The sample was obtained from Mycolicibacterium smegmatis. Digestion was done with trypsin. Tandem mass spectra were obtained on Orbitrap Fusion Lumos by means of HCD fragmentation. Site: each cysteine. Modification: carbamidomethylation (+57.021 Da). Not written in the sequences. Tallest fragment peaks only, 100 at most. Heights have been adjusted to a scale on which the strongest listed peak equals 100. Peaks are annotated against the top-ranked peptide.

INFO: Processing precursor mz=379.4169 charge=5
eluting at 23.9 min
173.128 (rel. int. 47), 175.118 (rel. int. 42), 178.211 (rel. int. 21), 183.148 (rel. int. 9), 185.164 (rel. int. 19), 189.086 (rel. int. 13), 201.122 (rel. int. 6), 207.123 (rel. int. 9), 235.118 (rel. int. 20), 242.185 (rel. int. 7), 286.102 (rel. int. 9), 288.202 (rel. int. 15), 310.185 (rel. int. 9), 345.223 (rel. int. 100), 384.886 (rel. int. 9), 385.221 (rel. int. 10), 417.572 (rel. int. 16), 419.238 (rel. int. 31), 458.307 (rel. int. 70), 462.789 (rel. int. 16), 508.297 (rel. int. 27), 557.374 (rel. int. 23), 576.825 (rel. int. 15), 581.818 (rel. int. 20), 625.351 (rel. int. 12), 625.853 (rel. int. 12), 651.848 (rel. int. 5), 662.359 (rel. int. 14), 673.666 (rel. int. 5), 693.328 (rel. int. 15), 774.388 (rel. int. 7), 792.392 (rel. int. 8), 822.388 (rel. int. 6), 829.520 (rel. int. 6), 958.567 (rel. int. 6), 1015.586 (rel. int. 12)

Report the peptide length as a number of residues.
The peptide has 18 residues.

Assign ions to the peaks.
mz,ion
175.12,y1
288.20,y2
345.22,y3
458.31,y4
557.37,y5
829.52,y8
958.57,y9
1015.59,y10
508.30,y10++
576.83,y11++
384.89,y11+++
625.35,y12++
286.10,b3-H2O
189.09,a2
173.13,internal SL-CO
201.12,internal SL
207.12,internal PH-CO
235.12,internal PH
242.19,internal LK
385.22,y11+++ isotope
625.85,y12++ isotope

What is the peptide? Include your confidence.
DTSLKVPHGESGKVIGIR (very strong, 99%)

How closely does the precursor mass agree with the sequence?
m/z calculated: 379.4169. Resulting error: +0.1 ppm.

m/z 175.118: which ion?
That peak, m/z 175.118, is y1: the last residue (R), charge 1+.

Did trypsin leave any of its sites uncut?
The number of missed sites is 2: after K5 and K13.